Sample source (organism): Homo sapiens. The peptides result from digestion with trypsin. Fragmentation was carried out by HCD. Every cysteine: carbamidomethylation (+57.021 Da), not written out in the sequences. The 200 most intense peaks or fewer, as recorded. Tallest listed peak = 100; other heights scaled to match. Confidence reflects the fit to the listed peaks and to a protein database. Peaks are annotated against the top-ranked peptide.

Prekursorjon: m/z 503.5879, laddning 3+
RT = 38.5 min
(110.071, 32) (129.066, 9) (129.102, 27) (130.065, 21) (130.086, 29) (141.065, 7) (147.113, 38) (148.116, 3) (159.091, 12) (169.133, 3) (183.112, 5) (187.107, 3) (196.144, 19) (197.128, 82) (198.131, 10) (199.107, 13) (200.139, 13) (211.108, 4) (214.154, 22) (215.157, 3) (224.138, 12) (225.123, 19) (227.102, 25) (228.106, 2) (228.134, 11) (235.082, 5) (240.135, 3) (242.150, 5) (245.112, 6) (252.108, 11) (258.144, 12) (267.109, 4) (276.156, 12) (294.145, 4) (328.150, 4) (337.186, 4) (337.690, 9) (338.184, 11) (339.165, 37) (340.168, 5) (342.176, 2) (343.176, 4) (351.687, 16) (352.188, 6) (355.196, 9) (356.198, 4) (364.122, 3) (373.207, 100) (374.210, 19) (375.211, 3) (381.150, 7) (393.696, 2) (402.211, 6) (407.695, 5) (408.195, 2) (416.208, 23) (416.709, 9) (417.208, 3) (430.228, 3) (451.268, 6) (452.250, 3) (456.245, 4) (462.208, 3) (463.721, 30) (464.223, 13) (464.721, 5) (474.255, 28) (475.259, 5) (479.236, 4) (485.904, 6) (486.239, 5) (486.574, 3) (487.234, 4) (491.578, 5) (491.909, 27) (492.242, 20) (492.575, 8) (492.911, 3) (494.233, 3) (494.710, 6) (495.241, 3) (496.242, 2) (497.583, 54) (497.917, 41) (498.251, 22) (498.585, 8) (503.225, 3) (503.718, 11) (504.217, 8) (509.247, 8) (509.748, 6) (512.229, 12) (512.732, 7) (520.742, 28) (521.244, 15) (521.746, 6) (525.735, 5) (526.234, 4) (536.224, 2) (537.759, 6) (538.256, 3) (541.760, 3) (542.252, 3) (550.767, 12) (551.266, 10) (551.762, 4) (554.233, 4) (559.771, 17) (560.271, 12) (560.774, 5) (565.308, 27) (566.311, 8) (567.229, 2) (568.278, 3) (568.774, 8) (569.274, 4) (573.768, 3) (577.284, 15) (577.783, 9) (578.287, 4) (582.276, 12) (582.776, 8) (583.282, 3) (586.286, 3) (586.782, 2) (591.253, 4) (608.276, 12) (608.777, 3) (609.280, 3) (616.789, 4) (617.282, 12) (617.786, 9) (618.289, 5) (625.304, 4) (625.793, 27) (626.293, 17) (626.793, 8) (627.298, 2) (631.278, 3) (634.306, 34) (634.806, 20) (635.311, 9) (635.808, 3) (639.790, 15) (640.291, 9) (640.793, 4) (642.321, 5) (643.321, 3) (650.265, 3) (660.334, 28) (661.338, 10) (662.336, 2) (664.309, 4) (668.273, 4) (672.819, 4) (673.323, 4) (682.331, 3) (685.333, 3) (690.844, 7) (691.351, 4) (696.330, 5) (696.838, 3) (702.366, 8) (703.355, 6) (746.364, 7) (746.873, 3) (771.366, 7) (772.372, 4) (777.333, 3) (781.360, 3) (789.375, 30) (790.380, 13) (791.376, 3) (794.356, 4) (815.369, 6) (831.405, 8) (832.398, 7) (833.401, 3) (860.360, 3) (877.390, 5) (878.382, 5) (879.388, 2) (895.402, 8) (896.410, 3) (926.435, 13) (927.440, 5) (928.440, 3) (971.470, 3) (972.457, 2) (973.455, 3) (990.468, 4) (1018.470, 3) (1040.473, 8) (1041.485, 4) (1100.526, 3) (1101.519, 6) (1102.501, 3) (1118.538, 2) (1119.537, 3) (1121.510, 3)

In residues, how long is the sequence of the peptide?
Length: 12 residues.

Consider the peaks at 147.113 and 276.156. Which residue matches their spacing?
For a gap of 129.043, the match is glutamate (E), with residue mass 129.043.

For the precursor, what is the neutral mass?
Mass (neutral) 1507.742 Da, computed as (m/z − 1.00728) × 3.

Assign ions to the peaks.
147.11 y1 | 276.16 y2 | 373.21 y3 | 187.11 y3²⁺ | 474.26 y4 | 660.33 y5 | 789.38 y6 | 926.44 y7 | 463.72 y7²⁺ | 1040.47 y8 | 520.74 y8²⁺ | 577.28 y9²⁺ | 634.31 y10²⁺ | 690.84 y11²⁺ | 242.15 b2 | 568.77 b9²⁺ | 129.10 y1-H2O | 130.09 y1-NH3 | 258.14 y2-H2O | 355.20 y3-H2O | 456.25 y4-H2O | 642.32 y5-H2O | 771.37 y6-H2O | 512.23 y8-NH3²⁺ | 568.28 y9-H2O²⁺ | 625.30 y10-H2O²⁺ | 625.79 y10-NH3²⁺ | 682.33 y11-NH3²⁺ | 224.14 b2-H2O | 225.12 b2-NH3 | 338.18 b3-H2O | 339.17 b3-NH3 | 451.27 b4-H2O | 452.25 b4-NH3 | 565.31 b5-H2O | 702.37 b6-H2O | 703.36 b6-NH3 | 351.69 b6-H2O²⁺ | 831.41 b7-H2O | 832.40 b7-NH3 | 416.21 b7-H2O²⁺ | 1018.47 b8-NH3 | 509.25 b8-H2O²⁺ | 1118.54 b9-H2O | 559.77 b9-H2O²⁺ | 672.82 b11-H2O²⁺ | 214.15 a2 | 497.58 precursor-H2O³⁺ | 199.11 internal TP | 200.14 internal LN-CO | 227.10 internal PE | 228.13 internal LN | 252.11 internal NH | 267.11 internal HE | 328.15 internal TPE | 342.18 internal NLN | 381.15 internal NHE | 479.24 internal NLNH | 494.23 internal LNHE | 554.23 internal HEWT | 567.23 internal NHEW | 110.07 immonium H | 159.09 immonium W | 148.12 y1 iso1 | 215.16 a2 iso1 | 228.11 internal PE iso1 | 340.17 b3-NH3 iso1 | 352.19 b6-H2O²⁺ iso1 | 356.20 y3-H2O iso1 | 374.21 y3 iso1 | 375.21 y3 iso2 | 416.71 b7-H2O²⁺ iso1 | 417.21 b7-H2O²⁺ iso2 | 464.22 y7²⁺ iso1 | 464.72 y7²⁺ iso2 | 475.26 y4 iso1 | 497.92 precursor-H2O³⁺ iso1 | 498.25 precursor-H2O³⁺ iso2 | 498.59 precursor-H2O³⁺ iso3 | 509.75 b8-H2O²⁺ iso1 | 512.73 y8-NH3²⁺ iso1 | 521.24 y8²⁺ iso1 | 521.75 y8²⁺ iso2 | 560.27 b9-H2O²⁺ iso1 | 560.77 b9-H2O²⁺ iso2 | 566.31 b5-H2O iso1 | 569.27 b9²⁺ iso1 | 577.78 y9²⁺ iso1 | 578.29 y9²⁺ iso2 | 626.29 y10-NH3²⁺ iso1 | 626.79 y10-NH3²⁺ iso2 | 627.30 y10-NH3²⁺ iso3 | 634.81 y10²⁺ iso1 | 635.31 y10²⁺ iso2 | 635.81 y10²⁺ iso3 | 643.32 y5-H2O iso1 | 661.34 y5 iso1 | 662.34 y5 iso2 | 673.32 b11-H2O²⁺ iso1 | 691.35 y11²⁺ iso1 | 772.37 y6-H2O iso1 | 790.38 y6 iso1 | 833.40 b7-NH3 iso1 | 927.44 y7 iso1 | 928.44 y7 iso2 | 1041.49 y8 iso1 | 1119.54 b9-H2O iso1

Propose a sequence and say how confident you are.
{"QLNLNHEWTPEK": "99%"}